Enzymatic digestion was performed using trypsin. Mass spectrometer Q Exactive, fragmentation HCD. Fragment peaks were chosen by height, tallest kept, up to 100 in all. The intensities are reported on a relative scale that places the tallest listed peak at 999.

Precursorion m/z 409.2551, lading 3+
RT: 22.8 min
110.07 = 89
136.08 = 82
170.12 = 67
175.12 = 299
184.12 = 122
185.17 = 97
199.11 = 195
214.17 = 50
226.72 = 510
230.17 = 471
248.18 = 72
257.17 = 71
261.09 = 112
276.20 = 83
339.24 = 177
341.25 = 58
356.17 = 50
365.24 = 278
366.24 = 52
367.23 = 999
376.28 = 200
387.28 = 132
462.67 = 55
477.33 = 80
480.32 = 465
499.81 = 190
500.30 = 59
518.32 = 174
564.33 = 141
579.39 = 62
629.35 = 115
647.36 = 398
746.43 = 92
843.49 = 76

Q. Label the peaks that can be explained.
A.
175.12 y1
387.28 y3
518.32 y4
647.36 y5
746.43 y6
367.23 b1
184.12 b1^2
480.32 b2
579.39 b3
257.17 y2-NH3
500.30 y4-H2O
629.35 y5-H2O
339.24 a1
261.09 int(EM)
110.07 immonium H
230.17 intact tag

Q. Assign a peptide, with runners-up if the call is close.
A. [TMT6plex]-HLVEMLVR
Probability: 99%

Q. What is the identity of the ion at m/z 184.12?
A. The ion at m/z 184.12 is b1^2, corresponding to the first residue (H), charge 2+.

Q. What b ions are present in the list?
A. b1, b2 and b3.

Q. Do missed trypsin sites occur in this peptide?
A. No, none.

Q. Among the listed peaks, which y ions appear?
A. y1, y3, y4, y5 and y6.